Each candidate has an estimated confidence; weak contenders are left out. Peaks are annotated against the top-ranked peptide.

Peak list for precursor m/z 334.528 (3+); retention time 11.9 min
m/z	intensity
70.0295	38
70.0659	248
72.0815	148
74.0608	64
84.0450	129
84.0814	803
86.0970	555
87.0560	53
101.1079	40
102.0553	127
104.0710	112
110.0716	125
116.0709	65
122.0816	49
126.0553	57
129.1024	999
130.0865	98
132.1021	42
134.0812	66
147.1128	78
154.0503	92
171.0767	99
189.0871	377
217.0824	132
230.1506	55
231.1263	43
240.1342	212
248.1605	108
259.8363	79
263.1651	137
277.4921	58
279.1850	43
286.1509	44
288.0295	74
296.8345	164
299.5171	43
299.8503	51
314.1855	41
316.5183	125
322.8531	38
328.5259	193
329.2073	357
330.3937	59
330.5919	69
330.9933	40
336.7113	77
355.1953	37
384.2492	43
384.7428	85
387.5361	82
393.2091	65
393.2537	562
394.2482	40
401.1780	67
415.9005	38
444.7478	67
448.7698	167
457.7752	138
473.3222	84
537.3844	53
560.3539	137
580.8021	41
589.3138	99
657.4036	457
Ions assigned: {"y1 +L": 132.1021, "y4 +GKR": 473.3222, "y5 +S": 560.3539, "y6 +P": 657.4036, "y6^2+": 329.2073, "y7^2+ +K": 393.2537, "y8^2+ +E": 457.7752, "b2 +SE": 217.0824, "y7-18^2+": 384.2492, "y7-17^2+": 384.7428, "y8-18^2+": 448.7698, "a2": 189.0871, "parent-18^3+": 328.5259, "int. EKP": 355.1953, "P immonium": 70.0659, "E-18 immonium": 84.0450, "K-17 immonium": 84.0814, "L/I immonium": 86.0970, "K immonium": 101.1079, "E immonium": 102.0553}
Suggested sequence: SEKPSGKRL, almost certain
Modifications: none; Calculated mass: 1000.5665 Da; Explained intensity: 53%; Cleavages seen: 6 of 8; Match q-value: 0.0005; Organism: Homo sapiens; Residues the ladder does not order: G6-R8

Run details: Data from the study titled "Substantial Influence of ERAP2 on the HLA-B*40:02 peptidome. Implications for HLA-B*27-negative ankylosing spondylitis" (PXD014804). The sample was obtained from Homo sapiens. Sample conditions: strain: HMy2.C1R transfected with HLA-B*40:02; material: B lymphoblastoid cells; extract: HLA class I-bound peptides (W6/32 immunoaffinity, acid elution). Prep note: protease digestion skipped. Instrument: Q Exactive (fragmentation by HCD).